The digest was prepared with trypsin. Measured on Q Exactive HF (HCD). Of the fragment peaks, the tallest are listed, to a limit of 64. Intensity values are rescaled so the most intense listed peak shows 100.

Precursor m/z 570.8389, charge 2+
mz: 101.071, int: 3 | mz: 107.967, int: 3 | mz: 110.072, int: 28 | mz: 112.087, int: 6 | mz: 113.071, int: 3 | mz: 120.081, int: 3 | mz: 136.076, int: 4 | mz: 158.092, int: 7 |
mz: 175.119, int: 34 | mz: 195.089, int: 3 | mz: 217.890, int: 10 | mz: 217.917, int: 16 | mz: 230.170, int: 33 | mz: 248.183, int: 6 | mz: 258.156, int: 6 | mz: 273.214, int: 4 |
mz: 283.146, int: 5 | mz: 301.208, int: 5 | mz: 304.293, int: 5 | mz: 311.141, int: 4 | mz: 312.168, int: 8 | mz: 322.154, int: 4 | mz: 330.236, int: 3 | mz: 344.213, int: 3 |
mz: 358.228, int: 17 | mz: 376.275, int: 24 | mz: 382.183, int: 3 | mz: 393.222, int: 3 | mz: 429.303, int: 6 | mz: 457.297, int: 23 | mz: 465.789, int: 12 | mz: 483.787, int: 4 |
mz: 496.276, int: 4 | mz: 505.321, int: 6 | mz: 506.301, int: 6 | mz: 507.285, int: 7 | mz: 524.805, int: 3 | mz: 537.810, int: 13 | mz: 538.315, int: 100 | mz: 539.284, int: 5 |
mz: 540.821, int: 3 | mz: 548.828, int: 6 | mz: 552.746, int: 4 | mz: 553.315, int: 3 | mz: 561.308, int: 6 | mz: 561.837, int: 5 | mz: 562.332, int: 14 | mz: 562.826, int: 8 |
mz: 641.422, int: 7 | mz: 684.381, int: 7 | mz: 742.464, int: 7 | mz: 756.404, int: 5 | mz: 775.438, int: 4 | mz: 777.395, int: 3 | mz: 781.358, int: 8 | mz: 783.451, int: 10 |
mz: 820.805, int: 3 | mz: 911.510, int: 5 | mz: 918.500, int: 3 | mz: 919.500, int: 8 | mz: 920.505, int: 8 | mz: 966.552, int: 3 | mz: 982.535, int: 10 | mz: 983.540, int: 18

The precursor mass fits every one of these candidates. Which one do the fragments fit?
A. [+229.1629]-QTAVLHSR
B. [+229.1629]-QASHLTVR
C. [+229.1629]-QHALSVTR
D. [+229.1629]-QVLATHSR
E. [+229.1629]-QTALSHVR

Answer: D, [+229.1629]-QVLATHSR. Count the b and y ions that match: 6 for A, 5 for B, 5 for C, 9 for D and 5 for E.

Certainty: probable, 95%
Ion assignments:
  101.071 immonium Q
  110.072 immonium H
  112.087 immonium R-NH3
  158.092 y(1)-NH3
  175.119 y(1)
  230.170 whole tag
  330.236 a(1)
  358.228 b(1)
  382.183 y(3)-NH3
  429.303 a(2)
  457.297 b(2)
  483.787 b(7)^2+
  561.837 prec-H2O^2+
  562.332 prec-NH3^2+
  641.422 b(4)
  684.381 y(6)
  742.464 b(5)
  783.451 y(7)
  966.552 b(7)